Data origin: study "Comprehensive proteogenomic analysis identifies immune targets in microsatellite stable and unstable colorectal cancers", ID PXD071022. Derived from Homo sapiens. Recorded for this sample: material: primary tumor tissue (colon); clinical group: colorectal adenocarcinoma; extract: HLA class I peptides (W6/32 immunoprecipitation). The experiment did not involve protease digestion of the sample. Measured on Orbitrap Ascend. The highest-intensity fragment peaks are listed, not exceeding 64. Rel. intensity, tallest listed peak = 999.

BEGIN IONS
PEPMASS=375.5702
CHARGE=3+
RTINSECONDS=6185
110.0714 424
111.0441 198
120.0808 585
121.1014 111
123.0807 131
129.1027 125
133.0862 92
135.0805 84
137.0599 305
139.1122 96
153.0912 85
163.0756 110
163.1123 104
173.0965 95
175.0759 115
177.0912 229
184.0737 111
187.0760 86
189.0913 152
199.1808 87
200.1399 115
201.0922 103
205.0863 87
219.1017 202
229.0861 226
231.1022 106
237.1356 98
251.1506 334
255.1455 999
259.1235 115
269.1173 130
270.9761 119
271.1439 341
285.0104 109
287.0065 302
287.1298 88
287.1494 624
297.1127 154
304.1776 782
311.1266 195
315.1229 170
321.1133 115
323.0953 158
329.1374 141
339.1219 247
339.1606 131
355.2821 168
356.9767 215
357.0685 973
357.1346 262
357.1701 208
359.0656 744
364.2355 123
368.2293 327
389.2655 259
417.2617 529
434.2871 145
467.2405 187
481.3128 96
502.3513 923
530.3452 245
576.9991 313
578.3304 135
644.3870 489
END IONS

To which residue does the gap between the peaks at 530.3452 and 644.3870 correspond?
Peak-to-peak difference 114.0418; matches asparagine (N), residue mass 114.0429.

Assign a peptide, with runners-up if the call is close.
FRLINIIHV 99%

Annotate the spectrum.
y2: 255.15
y3: 368.23
y4: 481.31
b2: 304.18
b3: 417.26
b4: 530.35
b5: 644.39
y2-H2O: 237.14
y5-NH3: 578.33
b2-NH3: 287.15
a3: 389.27
a4: 502.35
int(IIH): 364.24
imm. H: 110.07
imm. F: 120.08